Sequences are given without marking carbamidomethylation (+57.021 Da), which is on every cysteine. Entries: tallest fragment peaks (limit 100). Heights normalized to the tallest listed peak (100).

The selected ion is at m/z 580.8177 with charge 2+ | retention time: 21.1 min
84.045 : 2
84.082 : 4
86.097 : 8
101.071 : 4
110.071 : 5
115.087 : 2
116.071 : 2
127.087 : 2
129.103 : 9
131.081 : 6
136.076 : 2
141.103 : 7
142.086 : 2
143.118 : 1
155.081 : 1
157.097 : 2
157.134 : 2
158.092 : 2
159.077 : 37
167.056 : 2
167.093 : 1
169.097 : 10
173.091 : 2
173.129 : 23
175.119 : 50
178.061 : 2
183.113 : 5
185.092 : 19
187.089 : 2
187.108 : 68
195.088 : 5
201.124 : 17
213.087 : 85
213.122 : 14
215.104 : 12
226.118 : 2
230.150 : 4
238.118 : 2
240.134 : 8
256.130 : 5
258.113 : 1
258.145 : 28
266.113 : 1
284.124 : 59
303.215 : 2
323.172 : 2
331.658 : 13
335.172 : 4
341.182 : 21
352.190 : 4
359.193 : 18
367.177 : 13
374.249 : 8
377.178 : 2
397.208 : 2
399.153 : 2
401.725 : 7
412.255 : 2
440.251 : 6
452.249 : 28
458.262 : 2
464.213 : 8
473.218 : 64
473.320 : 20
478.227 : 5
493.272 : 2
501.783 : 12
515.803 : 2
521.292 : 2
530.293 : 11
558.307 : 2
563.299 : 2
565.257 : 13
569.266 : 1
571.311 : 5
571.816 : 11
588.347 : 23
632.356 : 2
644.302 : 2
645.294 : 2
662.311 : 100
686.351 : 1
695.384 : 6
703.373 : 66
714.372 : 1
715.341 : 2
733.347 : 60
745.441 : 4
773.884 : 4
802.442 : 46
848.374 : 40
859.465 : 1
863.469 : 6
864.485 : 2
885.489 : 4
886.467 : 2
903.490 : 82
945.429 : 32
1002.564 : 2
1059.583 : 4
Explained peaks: 175.119 y1, 303.215 y2, 374.249 y3, 473.320 y4, 588.347 y5, 703.373 y6, 352.190 y6++, 802.442 y7, 401.725 y7++, 903.490 y8, 452.249 y8++, 1002.564 y9, 501.783 y9++, 1059.583 y10, 530.293 y10++, 159.077 b2, 258.145 b3, 359.193 b4, 458.262 b5, 158.092 y1-NH3, 686.351 y6-NH3, 886.467 y8-NH3, 493.272 y9-NH3++, 521.292 y10-H2O++, 240.134 b3-H2O, 341.182 b4-H2O, 440.251 b5-H2O, 131.081 a2, 230.150 a3, 571.816 prec-H2O++, 84.082 K-NH3 immonium
Putative IDs:
1) TGVTVDDVAKR | 99%
Chemical formula: C48H85N15O18
Theoretical neutral mass: 1159.6197 Da
Mass error: +1.0 ppm
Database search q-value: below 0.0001
Source protein: Glycine dehydrogenase (decarboxylating) (gcvP, Q0RBX3)
Protein positions: 901-911
Order not fixed by the main ion series: none
Probable second peptide in the scan: DVPDAPSTSDR, 2+, precursor 580.27. Ions: 215.104 b2, 377.178 y3, 478.227 y4, 565.257 y5, 662.311 y6, 733.347 y7, 848.374 y8, 945.429 y9

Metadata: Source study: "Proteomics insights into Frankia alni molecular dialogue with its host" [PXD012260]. Species of origin: Frankia alni ACN14a. Experimental condition: strain: ACN14a. Enzyme used for proteolysis: trypsin. Measurements were performed with Q Exactive as the instrument.